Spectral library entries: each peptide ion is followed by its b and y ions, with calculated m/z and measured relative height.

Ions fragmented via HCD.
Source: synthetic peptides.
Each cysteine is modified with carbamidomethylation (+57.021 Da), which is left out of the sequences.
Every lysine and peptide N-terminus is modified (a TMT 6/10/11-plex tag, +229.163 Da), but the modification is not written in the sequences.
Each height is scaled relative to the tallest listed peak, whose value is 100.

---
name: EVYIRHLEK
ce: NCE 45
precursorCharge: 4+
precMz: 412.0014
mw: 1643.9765
msms:
  - [253.163, 18, "y2++"]
  - [343.201, 1, "b6+++"]
  - [359.213, 100, "b1"]
  - [376.276, 42, "y1"]
  - [378.234, 2, "y4++"]
  - [445.768, 20, "b5++"]
  - [456.285, 3, "y5++"]
  - [458.281, 52, "b2"]
  - [505.318, 32, "y2"]
  - [512.827, 3, "y6++"]
  - [514.298, 3, "b6++"]
  - [594.359, 4, "y7++"]
  - [618.402, 12, "y3"]
  - [621.345, 41, "b3"]
  - [734.429, 15, "b4"]
  - [755.461, 4, "y4"]
  - [890.530, 5, "b5"]

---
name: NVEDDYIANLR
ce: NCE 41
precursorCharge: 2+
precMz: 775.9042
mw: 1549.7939
msms:
  - [175.119, 52, "y1"]
  - [288.203, 12, "y2"]
  - [344.213, 51, "b1"]
  - [402.246, 6, "y3"]
  - [443.282, 18, "b2"]
  - [473.283, 10, "y4"]
  - [572.324, 16, "b3"]
  - [586.367, 7, "y5"]
  - [687.351, 22, "b4"]
  - [749.430, 59, "y6"]
  - [802.378, 100, "b5"]
  - [864.457, 28, "y7"]
  - [965.441, 43, "b6"]
  - [979.484, 10, "y8"]
  - [1078.525, 9, "b7"]
  - [1108.527, 6, "y9"]
  - [1149.562, 4, "b8"]
  - [1207.595, 5, "y10"]
  - [1263.605, 2, "b9"]

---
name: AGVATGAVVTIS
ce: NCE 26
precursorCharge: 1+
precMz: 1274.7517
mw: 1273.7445
msms:
  - [301.207, 3, "b1"]
  - [358.229, 2, "b2"]
  - [457.297, 12, "b3"]
  - [528.334, 16, "b4"]
  - [629.382, 17, "b5"]
  - [686.403, 10, "b6"]
  - [757.441, 39, "b7"]
  - [856.509, 84, "b8"]
  - [955.577, 100, "b9"]
  - [974.552, 1, "y11"]
  - [1056.625, 64, "b10"]
  - [1169.709, 55, "b11"]

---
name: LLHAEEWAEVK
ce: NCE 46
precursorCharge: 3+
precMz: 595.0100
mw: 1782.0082
msms:
  - [297.202, 71, "b3++"]
  - [332.721, 18, "b4++"]
  - [343.254, 46, "b1"]
  - [376.276, 39, "y1"]
  - [397.242, 19, "b5++"]
  - [456.338, 100, "b2"]
  - [461.763, 9, "b6++"]
  - [475.344, 23, "y2"]
  - [590.322, 1, "b8++"]
  - [593.397, 26, "b3"]
  - [604.387, 16, "y3"]
  - [664.434, 8, "b4"]
  - [675.424, 19, "y4"]
  - [793.477, 7, "b5"]
  - [861.503, 2, "y5"]
  - [922.520, 4, "b6"]

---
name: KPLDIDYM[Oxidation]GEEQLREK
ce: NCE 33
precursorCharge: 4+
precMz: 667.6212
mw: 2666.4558
msms:
  - [294.218, 19, "b1++"]
  - [376.276, 5, "y1"]
  - [399.286, 3, "b3++"]
  - [451.785, 8, "y5++"]
  - [456.800, 49, "b4++"]
  - [505.318, 5, "y2"]
  - [513.342, 5, "b5++"]
  - [516.306, 11, "y6++"]
  - [570.855, 27, "b6++"]
  - [587.428, 8, "b1"]
  - [609.338, 8, "y8++"]
  - [652.387, 100, "b7++"]
  - [725.904, 3, "b8++"]
  - [764.387, 5, "y10++"]
  - [821.901, 3, "y11++"]
  - [878.443, 5, "y12++"]
  - [1041.025, 3, "y15++"]

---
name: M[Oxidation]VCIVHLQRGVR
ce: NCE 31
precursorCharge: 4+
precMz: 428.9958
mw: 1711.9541
msms:
  - [175.119, 10, "y1"]
  - [289.175, 16, "y7+++"]
  - [308.188, 4, "y5++"]
  - [322.198, 7, "y8+++"]
  - [331.209, 3, "y3"]
  - [359.893, 1, "y9+++"]
  - [364.730, 25, "y6++"]
  - [377.206, 22, "b1"]
  - [433.259, 100, "y7++"]
  - [476.274, 27, "b2"]
  - [482.794, 90, "y8++"]
  - [539.336, 42, "y9++"]
  - [613.833, 1, "b8++"]
  - [615.369, 2, "y5"]
  - [619.351, 17, "y10++"]
  - [636.305, 20, "b3"]
  - [668.885, 3, "y11++"]
  - [728.453, 2, "y6"]
  - [749.389, 10, "b4"]
  - [848.457, 4, "b5"]

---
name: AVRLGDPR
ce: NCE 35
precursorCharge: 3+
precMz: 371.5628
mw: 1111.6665
msms:
  - [175.119, 25, "y1"]
  - [272.172, 95, "y2"]
  - [278.692, 6, "b3++"]
  - [301.207, 4, "b1"]
  - [363.745, 4, "b5++"]
  - [400.276, 4, "b2"]
  - [421.258, 100, "b6++"]

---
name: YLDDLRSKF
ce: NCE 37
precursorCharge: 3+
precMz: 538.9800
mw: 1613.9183
msms:
  - [383.742, 2, "y4++"]
  - [393.234, 7, "b1"]
  - [440.284, 100, "y5++"]
  - [497.798, 8, "y6++"]
  - [503.282, 1, "b6++"]
  - [506.318, 4, "b2"]
  - [523.344, 6, "y2"]
  - [610.376, 14, "y3"]
  - [611.853, 2, "y8++"]
  - [621.345, 16, "b3"]
  - [736.371, 67, "b4"]
  - [849.456, 2, "b5"]